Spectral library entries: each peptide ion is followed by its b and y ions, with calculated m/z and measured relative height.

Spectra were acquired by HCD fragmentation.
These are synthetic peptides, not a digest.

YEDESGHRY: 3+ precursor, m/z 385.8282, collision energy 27
<pre>
- 238.124=52 <y3²⁺>
- 266.635=113 <y4²⁺>
- 293.113=87 <b2>
- 310.151=385 <y5²⁺>
- 338.182=162 <y2>
- 374.672=182 <y6²⁺>
- 432.186=794 <y7²⁺>
- 475.241=157 <y3>
- 487.702=1000 <b8²⁺>
- 496.707=558 <y8²⁺>
- 532.263=432 <y4>
- 619.295=690 <y5>
- 748.337=148 <y6>
- 863.364=103 <y7>
</pre>

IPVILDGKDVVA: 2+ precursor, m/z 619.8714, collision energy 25
<pre>
- 189.123=246 <y2>
- 211.144=246 <b2>
- 288.192=10 <y3>
- 310.213=437 <b3>
- 403.219=7 <y4>
- 408.727=3 <y8²⁺>
- 418.766=8 <b8²⁺>
- 423.297=316 <b4>
- 465.269=6 <y9²⁺>
- 476.279=100 <b9²⁺>
- 514.803=19 <y10²⁺>
- 525.813=463 <b10²⁺>
- 531.314=12 <y5>
- 536.381=153 <b5>
- 563.329=1000 <y11²⁺>
- 575.348=823 <b11²⁺>
- 588.335=116 <y6>
- 651.408=110 <b6>
- 703.362=219 <y7>
- 708.429=15 <b7>
- 816.446=315 <y8>
- 836.524=49 <b8>
- 929.530=258 <y9>
- 951.551=65 <b9>
- 1028.599=160 <y10>
- 1050.619=308 <b10>
- 1125.651=63 <y11>
- 1149.688=20 <b11>
</pre>

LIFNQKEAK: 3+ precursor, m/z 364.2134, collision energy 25
<pre>
- 147.113=66 <y1>
- 218.150=180 <y2>
- 227.175=76 <b2>
- 238.147=1 <y4²⁺>
- 302.177=6 <y5²⁺>
- 347.193=37 <y3>
- 359.198=131 <y6²⁺>
- 374.244=1 <b3>
- 432.732=1000 <y7²⁺>
- 475.287=76 <y4>
- 488.287=1 <b4>
- 489.274=341 <y8²⁺>
- 603.346=111 <y5>
- 717.389=254 <y6>
- 864.457=73 <y7>
</pre>

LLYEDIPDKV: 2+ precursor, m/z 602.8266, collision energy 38
<pre>
- 118.086=9 <y1>
- 227.175=248 <b2>
- 246.181=343 <y2>
- 361.208=127 <y3>
- 390.239=16 <b3>
- 458.261=1000 <y4>
- 519.281=6 <b4>
- 571.345=125 <y5>
- 634.308=12 <b5>
- 686.372=46 <y6>
- 815.415=56 <y7>
- 978.478=77 <y8>
- 1091.562=12 <y9>
</pre>

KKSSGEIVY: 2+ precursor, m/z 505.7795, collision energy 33
<pre>
- 182.081=792 <y1>
- 257.197=88 <b2>
- 281.150=246 <y2>
- 309.166=58 <b6²⁺>
- 365.708=134 <b7²⁺>
- 415.243=34 <b8²⁺>
- 617.325=406 <b6>
- 730.409=1000 <b7>
- 829.478=356 <b8>
</pre>

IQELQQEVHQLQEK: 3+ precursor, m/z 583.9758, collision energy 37
<pre>
- 147.113=288 <y1>
- 242.150=1000 <b2>
- 259.153=28 <y4²⁺>
- 276.155=310 <y2>
- 371.193=479 <b3>
- 391.711=216 <y6²⁺>
- 404.214=196 <y3>
- 441.246=88 <y7²⁺>
- 484.277=21 <b4>
- 505.767=37 <y8²⁺>
- 517.298=420 <y4>
- 553.285=18 <b9²⁺>
- 569.796=73 <y9²⁺>
- 612.335=8 <b5>
- 617.315=87 <b10²⁺>
- 633.826=64 <y10²⁺>
- 645.357=368 <y5>
- 673.857=12 <b11²⁺>
- 690.367=114 <y11²⁺>
- 737.886=31 <b12²⁺>
- 754.889=58 <y12²⁺>
- 782.416=629 <y6>
- 802.407=31 <b13²⁺>
- 818.918=18 <y13²⁺>
- 881.484=277 <y7>
- 1010.527=220 <y8>
- 1105.564=50 <b9>
- 1138.585=148 <y9>
- 1233.622=43 <b10>
- 1266.644=45 <y10>
- 1379.728=19 <y11>
</pre>

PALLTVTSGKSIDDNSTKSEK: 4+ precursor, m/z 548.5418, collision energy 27
<pre>
- 147.113=268 <y1>
- 169.097=775 <b2>
- 282.181=517 <b3>
- 340.185=77 <y6²⁺>
- 363.187=153 <y3>
- 395.265=203 <b4>
- 397.206=490 <y7²⁺>
- 454.720=283 <y8²⁺>
- 470.235=53 <y13³⁺>
- 491.282=79 <y4>
- 496.313=255 <b5>
- 499.246=120 <y14³⁺>
- 512.233=133 <y9²⁺>
- 532.929=298 <y15³⁺>
- 565.951=219 <y16³⁺>
- 592.330=121 <y5>
- 595.381=132 <b6>
- 599.634=779 <y17³⁺>
- 612.291=352 <y11²⁺>
- 637.329=754 <y18³⁺>
- 642.364=128 <b13²⁺>
- 675.023=708 <y19³⁺>
- 676.339=149 <y12²⁺>
- 679.362=134 <y6>
- 682.351=151 <b20³⁺>
- 698.702=455 <y20³⁺>
- 699.877=192 <b14²⁺>
- 704.849=173 <y13²⁺>
- 748.365=554 <y14²⁺>
- 793.405=81 <y7>
- 798.889=1000 <y15²⁺>
- 848.423=483 <y16²⁺>
- 898.947=743 <y17²⁺>
- 908.432=92 <y8>
- 955.489=268 <y18²⁺>
- 1023.459=81 <y9>
</pre>

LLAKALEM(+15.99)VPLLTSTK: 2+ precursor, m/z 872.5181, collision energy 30
<pre>
- 147.113=82 <y1>
- 227.175=337 <b2>
- 298.213=111 <b3>
- 335.193=245 <y3>
- 426.307=85 <b4>
- 436.240=375 <y4>
- 497.345=425 <b5>
- 549.324=107 <y5>
- 610.429=319 <b6>
- 723.915=326 <y13²⁺>
- 739.471=180 <b7>
- 759.461=1000 <y7>
- 815.976=106 <y15²⁺>
- 858.529=177 <y8>
- 886.507=79 <b8>
- 985.575=282 <b9>
- 1005.565=252 <y9>
- 1134.608=345 <y10>
- 1247.692=327 <y11>
- 1318.729=476 <y12>
</pre>

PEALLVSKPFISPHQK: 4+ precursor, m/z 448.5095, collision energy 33
<pre>
- 147.113=972 <y1>
- 227.103=404 <b2>
- 255.145=253 <y4²⁺>
- 275.171=189 <y2>
- 298.140=918 <b3>
- 298.661=165 <y5²⁺>
- 318.512=113 <y8³⁺>
- 411.224=1000 <b4>
- 412.230=726 <y3>
- 477.264=617 <y8²⁺>
- 509.283=892 <y4>
- 524.308=604 <b5>
- 541.311=195 <y9²⁺>
- 584.827=197 <y10²⁺>
- 596.315=448 <y5>
- 623.376=203 <b6>
- 634.362=174 <y11²⁺>
- 690.904=197 <y12²⁺>
- 709.399=370 <y6>
- 710.408=216 <b7>
- 856.468=281 <y7>
- 953.520=873 <y8>
</pre>

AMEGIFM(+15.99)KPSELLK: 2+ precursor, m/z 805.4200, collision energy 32
<pre>
- 147.113=530 <y1>
- 203.085=707 <b2>
- 260.197=295 <y2>
- 332.127=154 <b3>
- 373.281=151 <y3>
- 389.149=475 <b4>
- 502.233=169 <b5>
- 502.324=40 <y4>
- 554.807=135 <y9²⁺>
- 589.356=41 <y5>
- 611.349=61 <y10²⁺>
- 639.860=282 <y11²⁺>
- 649.301=95 <b6>
- 686.408=1000 <y6>
- 704.381=212 <y12²⁺>
- 769.901=124 <y13²⁺>
- 814.503=448 <y7>
- 924.432=62 <b8>
- 961.539=302 <y8>
- 1108.607=666 <y9>
- 1237.559=129 <b11>
- 1278.713=207 <y11>
- 1350.643=114 <b12>
- 1407.755=105 <y12>
</pre>

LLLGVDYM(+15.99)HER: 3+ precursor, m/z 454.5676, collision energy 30
<pre>
- 175.119=137 <y1>
- 227.175=487 <b2>
- 304.162=83 <y2>
- 376.163=84 <y5²⁺>
- 433.677=196 <y6²⁺>
- 441.220=142 <y3>
- 483.211=183 <y7²⁺>
- 511.722=749 <y8²⁺>
- 568.264=1000 <y9²⁺>
- 588.256=104 <y4>
- 624.806=134 <y10²⁺>
- 751.319=125 <y5>
- 866.346=224 <y6>
- 965.415=31 <y7>
- 1022.436=99 <y8>
</pre>

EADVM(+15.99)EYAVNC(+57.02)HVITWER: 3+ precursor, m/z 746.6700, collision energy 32
<pre>
- 175.119=355 <y1>
- 201.087=165 <b2>
- 304.162=76 <y2>
- 316.114=407 <b3>
- 415.182=61 <b4>
- 470.754=198 <y7²⁺>
- 490.241=267 <y3>
- 550.769=149 <y8²⁺>
- 591.289=708 <y4>
- 607.790=517 <y9²⁺>
- 657.325=515 <y10²⁺>
- 692.843=960 <y11²⁺>
- 704.373=1000 <y5>
- 774.375=856 <y12²⁺>
- 803.441=580 <y6>
- 838.896=710 <y13²⁺>
- 912.414=901 <y14²⁺>
- 940.500=498 <y7>
- 1100.531=256 <y8>
- 1214.573=557 <y9>
- 1313.642=92 <y10>
- 1384.679=83 <y11>
</pre>

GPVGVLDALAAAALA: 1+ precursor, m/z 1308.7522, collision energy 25
<pre>
- 410.240=81 <b5>
- 523.324=127 <b6>
- 638.351=143 <b7>
- 709.388=239 <b8>
- 822.472=470 <b9>
- 893.509=623 <b10>
- 964.546=749 <b11>
- 1035.583=896 <b12>
- 1106.620=1000 <b13>
- 1219.704=671 <b14>
</pre>

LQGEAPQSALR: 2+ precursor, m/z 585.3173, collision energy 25
<pre>
- 175.119=24 <y1>
- 242.150=499 <b2>
- 288.203=18 <y2>
- 299.171=54 <b3>
- 336.195=39 <y6²⁺>
- 359.240=12 <y3>
- 371.714=12 <y7²⁺>
- 428.214=66 <b4>
- 446.272=31 <y4>
- 464.746=6 <y9²⁺>
- 499.251=62 <b5>
- 528.775=133 <y10²⁺>
- 574.331=14 <y5>
- 596.304=2 <b6>
- 671.383=444 <y6>
- 724.362=8 <b7>
- 742.421=228 <y7>
- 811.394=2 <b8>
- 871.463=56 <y8>
- 882.432=7 <b9>
- 928.485=1000 <y9>
- 995.516=8 <b10>
- 1056.543=12 <y10>
</pre>